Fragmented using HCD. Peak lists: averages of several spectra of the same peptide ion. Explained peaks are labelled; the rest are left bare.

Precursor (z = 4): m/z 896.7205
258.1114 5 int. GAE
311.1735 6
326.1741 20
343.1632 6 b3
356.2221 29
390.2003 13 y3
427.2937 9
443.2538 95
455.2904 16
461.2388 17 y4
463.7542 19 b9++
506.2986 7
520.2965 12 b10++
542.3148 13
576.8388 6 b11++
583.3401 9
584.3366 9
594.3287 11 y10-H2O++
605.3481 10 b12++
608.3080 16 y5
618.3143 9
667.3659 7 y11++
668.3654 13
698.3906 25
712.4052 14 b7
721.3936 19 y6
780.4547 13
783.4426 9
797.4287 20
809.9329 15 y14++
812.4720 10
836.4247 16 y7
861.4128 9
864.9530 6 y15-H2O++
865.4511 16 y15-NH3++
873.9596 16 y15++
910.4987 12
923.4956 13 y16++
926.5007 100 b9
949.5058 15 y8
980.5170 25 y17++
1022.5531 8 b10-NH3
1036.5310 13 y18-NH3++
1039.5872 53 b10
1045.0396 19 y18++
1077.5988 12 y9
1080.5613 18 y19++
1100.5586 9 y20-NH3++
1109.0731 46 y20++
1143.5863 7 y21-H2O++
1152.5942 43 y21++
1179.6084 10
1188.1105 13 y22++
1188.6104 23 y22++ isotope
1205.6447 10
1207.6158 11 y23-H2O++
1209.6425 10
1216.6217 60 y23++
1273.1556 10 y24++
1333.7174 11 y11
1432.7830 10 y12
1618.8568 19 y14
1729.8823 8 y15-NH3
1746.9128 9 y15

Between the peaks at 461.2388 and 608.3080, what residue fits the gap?
The gap equals 147.0692 and corresponds to phenylalanine (F), which has a residue mass of 147.0684.

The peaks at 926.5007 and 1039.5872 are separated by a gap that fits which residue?
Spacing 113.0865 -> leucine or isoleucine (L/I), residue mass 113.0841.

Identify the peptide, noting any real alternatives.
DINKAGLVDILGASGAENVQGEVQQKLDLFANEK
Match probability: 99%
Other contenders: none in contention

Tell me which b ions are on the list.
b3, b7, b9, b10, b11 and b12.

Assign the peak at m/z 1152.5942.
The peak at m/z 1152.5942 is y21++: the last 21 residues (SGAENVQGEVQQKLDLFANEK), charge 2+.

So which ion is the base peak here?
m/z 926.5007 corresponds to b9, i.e. the first 9 residues (DINKAGLVD), charge 1+.